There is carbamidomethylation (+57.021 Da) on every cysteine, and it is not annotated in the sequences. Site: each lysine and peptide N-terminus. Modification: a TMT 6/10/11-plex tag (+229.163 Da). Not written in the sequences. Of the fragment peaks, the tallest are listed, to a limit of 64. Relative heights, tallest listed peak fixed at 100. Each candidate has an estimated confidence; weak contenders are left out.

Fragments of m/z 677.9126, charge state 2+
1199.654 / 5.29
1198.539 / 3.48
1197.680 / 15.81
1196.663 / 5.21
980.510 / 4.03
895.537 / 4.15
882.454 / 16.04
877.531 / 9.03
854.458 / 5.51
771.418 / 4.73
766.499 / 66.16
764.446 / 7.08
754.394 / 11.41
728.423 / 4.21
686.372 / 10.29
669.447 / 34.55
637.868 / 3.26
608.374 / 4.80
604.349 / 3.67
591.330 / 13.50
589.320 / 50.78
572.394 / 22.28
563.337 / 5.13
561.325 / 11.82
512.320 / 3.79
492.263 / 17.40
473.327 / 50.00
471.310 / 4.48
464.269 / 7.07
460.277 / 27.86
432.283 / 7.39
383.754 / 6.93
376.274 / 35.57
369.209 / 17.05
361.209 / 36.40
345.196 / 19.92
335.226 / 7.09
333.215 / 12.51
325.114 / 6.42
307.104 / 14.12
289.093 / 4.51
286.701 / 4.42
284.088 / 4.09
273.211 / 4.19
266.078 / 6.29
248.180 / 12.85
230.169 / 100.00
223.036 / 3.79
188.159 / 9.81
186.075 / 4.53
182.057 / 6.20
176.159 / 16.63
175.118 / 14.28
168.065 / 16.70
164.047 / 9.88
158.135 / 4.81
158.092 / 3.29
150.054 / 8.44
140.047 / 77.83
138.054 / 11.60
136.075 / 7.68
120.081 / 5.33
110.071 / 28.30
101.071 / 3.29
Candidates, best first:
  MVEPPPVK | firm
PTMs: only the fixed ones; Molecular formula: C57[13C]8H109N11[15N]2O15S; Theoretical neutral mass: 1353.8096 Da; Error: +0.8 ppm; Matched intensity: 46%; Backbone bonds with an ion: 6 of 7; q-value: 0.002; Measured neutral mass: 1353.811 Da; Residues the ladder does not order: P6-V7
Peak assignments: whole tag (230.169) | a1 (333.215) | y4^2 (335.226) | b1 (361.209) | y1 (376.274) | y5^2 (383.754) | a2 (432.283) | b2 (460.277) | a3 (561.325) | y3 (572.394) | b3 (589.320) | y4 (669.447) | b4 (686.372) | y5 (766.499) | y6-H2O (877.531) | y6 (895.537)

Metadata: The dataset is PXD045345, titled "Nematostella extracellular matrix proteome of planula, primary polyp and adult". Origin (species): Nematostella vectensis. The study defines the extracellular matrix proteome (matrisome) of the sea anemone Nematostella vectensis and how it changes across life stages. Decellularized mesoglea from planula larvae (3 dpf), primary polyps (10 dpf) and adults was analysed in biological triplicates by TMT9plex quantitative proteomics with high pH fractionation. Sample details: material: decellularized mesoglea (extracellular matrix). The digestion used trypsin. Analysis was carried out on Q Exactive.